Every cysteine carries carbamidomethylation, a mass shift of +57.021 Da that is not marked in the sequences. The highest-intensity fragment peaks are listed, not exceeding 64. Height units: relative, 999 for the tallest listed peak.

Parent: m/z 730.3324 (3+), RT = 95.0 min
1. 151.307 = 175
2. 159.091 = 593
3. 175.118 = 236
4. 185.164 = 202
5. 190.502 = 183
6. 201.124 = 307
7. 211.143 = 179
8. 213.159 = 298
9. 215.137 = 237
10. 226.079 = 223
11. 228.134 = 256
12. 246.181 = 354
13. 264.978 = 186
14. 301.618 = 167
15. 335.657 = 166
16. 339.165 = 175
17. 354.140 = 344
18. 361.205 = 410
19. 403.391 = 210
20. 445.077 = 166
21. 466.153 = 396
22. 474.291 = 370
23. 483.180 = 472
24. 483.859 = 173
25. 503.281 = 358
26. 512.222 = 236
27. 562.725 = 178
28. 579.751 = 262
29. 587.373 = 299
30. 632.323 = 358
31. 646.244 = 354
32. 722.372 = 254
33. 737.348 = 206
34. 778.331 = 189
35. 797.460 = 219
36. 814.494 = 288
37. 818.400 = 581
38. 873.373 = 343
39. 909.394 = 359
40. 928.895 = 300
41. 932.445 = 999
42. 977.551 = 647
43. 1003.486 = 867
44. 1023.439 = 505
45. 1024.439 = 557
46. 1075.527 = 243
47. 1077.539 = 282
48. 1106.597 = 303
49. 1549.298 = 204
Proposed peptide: WGGHWLGDNYANWENLEK (confidence 0.90)
Modified residues: none
Calculated mass: 2187.9763 Da
Precursor mass error: -0.4 ppm
Matched intensity: 35%
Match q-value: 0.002
Observed mass: 2187.975 Da
Annotated peaks:
503.281  y4
632.323  y5
818.400  y6
932.445  y7
1003.486  y8
737.348  b6
909.394  b8
1023.439  b9
512.222  b9++
159.091  immonium W
1024.439  b9 13C

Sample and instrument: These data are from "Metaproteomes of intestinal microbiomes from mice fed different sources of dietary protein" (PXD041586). The sample: strain: C57BL/6J; material: feces; treatment: 20% casein protein diet. The protease here was trypsin. Fragmentation: HCD; instrument: Q Exactive HF.